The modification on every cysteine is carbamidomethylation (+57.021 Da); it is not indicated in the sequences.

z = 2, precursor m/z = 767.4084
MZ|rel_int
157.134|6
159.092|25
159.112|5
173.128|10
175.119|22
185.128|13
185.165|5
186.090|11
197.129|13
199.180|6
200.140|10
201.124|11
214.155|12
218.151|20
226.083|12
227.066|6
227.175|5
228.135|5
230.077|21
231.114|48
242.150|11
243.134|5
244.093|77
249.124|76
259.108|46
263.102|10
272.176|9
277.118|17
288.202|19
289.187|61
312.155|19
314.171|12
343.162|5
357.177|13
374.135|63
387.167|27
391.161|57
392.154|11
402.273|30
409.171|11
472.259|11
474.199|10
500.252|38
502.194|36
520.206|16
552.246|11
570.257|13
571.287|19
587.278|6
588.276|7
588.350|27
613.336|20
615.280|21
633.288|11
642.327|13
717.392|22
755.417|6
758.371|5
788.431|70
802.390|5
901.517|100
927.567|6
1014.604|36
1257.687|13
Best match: EFDQIIAEWIAAK, probable, 90%
Mods: none; Chemical formula: C72H108N16O21; Calculated monoisotopic mass: 1532.7875 Da; Precursor mass error: +9.6 ppm; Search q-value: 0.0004; From protein: Heat shock protein belonging to the HSP70 family (HSP70_1, B8BQL0); Location: 250-262
Ions assigned: 157.134: int. IA-CO, 159.092: imm W, 185.128: int. IA, 199.180: int. II-CO, 200.140: y2-H2O, 201.124: y2-NH3, 214.155: int. QI-CO, 218.151: y2, 227.175: int. II, 242.150: int. QI, 244.093: int. DQ, 249.124: a2, 259.108: b2-H2O, 263.102: int. FD, 277.118: b2, 289.187: y3, 314.171: int. IAE, 357.177: int. DQI, 374.135: b3-H2O, 387.167: int. AEW, 391.161: int. FDQ, 402.273: y4, 500.252: int. IAEW, 502.194: b4-H2O, 520.206: b4, 588.350: y5, 615.280: b5-H2O, 633.288: b5, 717.392: y6, 788.431: y7, 901.517: y8, 1014.604: y9, 1257.687: y11

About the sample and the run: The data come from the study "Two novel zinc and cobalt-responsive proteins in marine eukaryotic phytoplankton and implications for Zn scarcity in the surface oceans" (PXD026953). Sample details: organism: Thalassiosira pseudonana; strain: CCMP1335; material: whole cells; treatment: cobalt added (no zinc); time: log phase; medium: EDTA-buffered trace metal seawater medium. Cleavage enzyme: trypsin. Acquisition instrument: Q Exactive.